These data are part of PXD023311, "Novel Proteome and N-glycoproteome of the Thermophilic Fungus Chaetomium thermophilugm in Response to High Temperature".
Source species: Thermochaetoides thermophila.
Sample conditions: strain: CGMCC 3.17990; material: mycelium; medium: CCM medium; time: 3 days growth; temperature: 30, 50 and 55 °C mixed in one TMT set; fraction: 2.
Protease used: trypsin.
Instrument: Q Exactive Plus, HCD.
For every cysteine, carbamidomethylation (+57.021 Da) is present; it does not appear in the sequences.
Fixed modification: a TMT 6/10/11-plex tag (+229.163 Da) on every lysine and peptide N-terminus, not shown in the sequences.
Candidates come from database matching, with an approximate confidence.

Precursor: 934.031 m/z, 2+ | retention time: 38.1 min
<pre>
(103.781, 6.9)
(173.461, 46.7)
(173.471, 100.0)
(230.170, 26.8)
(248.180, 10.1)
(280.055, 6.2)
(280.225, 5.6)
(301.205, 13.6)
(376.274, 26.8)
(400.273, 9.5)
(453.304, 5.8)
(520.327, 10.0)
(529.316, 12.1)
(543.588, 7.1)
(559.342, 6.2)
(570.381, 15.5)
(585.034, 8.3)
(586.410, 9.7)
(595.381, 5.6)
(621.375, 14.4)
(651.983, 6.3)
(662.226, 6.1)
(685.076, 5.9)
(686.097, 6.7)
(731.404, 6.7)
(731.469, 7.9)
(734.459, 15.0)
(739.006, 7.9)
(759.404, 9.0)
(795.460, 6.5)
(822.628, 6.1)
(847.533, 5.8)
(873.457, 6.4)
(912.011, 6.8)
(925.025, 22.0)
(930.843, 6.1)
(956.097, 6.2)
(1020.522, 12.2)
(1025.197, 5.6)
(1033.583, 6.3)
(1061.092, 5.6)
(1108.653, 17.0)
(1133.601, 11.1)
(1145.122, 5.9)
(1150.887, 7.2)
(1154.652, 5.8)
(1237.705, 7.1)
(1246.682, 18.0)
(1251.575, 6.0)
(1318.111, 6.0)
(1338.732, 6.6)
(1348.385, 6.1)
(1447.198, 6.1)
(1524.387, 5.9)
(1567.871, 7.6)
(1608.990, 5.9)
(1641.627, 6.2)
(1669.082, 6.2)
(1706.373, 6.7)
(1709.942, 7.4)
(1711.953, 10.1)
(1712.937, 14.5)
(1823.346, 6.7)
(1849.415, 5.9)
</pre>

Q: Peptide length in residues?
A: Its length is 14 residues.

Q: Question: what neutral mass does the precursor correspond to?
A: Applying (m/z − 1.00728) × 2 yields 1866.047 Da.

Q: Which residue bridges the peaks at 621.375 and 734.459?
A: The residue matching the gap of 113.084 is leucine or isoleucine (L/I), residue mass 113.084.

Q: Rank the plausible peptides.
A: AVETEGGFLLTGSK 99%

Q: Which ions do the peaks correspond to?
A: 230.170 = cleaved tag, 301.205 = b1, 376.274 = y1, 400.273 = b2, 520.327 = y3, 529.316 = b3, 621.375 = y4, 734.459 = y5, 759.404 = b5, 847.533 = y6, 873.457 = b7, 925.025 = prec-18^2, 1020.522 = b8, 1108.653 = y9, 1133.601 = b9, 1237.705 = y10, 1246.682 = b10, 1338.732 = y11

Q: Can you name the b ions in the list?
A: b1, b2, b3, b5, b7, b8, b9 and b10.

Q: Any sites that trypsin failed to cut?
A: Zero missed sites.